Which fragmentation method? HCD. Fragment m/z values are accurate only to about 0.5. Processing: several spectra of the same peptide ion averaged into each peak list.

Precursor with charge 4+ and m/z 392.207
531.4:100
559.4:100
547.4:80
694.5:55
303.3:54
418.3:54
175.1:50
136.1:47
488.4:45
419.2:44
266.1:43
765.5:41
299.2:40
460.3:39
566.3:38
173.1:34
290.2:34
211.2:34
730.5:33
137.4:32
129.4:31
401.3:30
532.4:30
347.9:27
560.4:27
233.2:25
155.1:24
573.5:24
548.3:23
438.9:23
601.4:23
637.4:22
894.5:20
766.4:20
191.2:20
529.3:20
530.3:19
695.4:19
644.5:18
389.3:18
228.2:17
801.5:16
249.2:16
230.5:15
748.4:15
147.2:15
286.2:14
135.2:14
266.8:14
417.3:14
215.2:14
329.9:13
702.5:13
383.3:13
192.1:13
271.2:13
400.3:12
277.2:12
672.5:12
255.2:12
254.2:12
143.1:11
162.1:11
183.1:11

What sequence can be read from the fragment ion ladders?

Precursor: m/z 392.207; charge: 4+; neutral mass: 1564.799 Da.

From a start of water plus a proton (19.018), the y ions read from the C-terminal end:
y1 147.2: +128.2 = K/Q
y2 303.3: +156.1 = R
y3 418.3: +115.0 = D
y4 547.4: +129.1 = E
y5 694.5: +147.1 = F
y6 765.5: +71.0 = A
y7 894.5: +129.0 = E
The whole peptide (MH+) lies 671.3 above the last y ion, matching residues left unassigned

The b series goes from the N-terminus, and its starting value is a proton (1.007):
b2 143.1: +142.1 = maybe A + A
b3 299.2: +156.1 = R
b5 559.4: +260.2 = possibly E + M, or F + L/I, or L/I + M(+15.99), or P + Y
b6 672.5: +113.1 = L/I
b7 801.5: +129.0 = E

Reading, N- to C-terminus: {142.1}R{260.2}LEAFEDR(K/Q) (unresolved stretches are given as masses). Leu and Ile weigh the same, so both are written L.

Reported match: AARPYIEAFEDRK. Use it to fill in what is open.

AA accounts for the 142.1 gap (calc. 142.074).
PY accounts for the 260.2 gap (calc. 260.116).
Its calculated mass is 1564.800 Da, and the precursor gives 1564.799.

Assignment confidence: 99%
Annotated peaks: 559.4 = b5; 547.4 = y4; 694.5 = y5; 303.3 = y2; 418.3 = y3; 136.1 = imm Y; 765.5 = y6; 299.2 = b3; 401.3 = b7^2+; 347.9 = y5^2+; 560.4 = b5 M+1; 548.3 = y4 M+1; 894.5 = y7; 766.4 = y6 M+1; 529.3 = y4-H2O; 695.4 = y5 M+1; 801.5 = b7; 147.2 = y1; 383.3 = y6^2+; 271.2 = a3; 400.3 = y3-H2O; 672.5 = b6; 143.1 = b2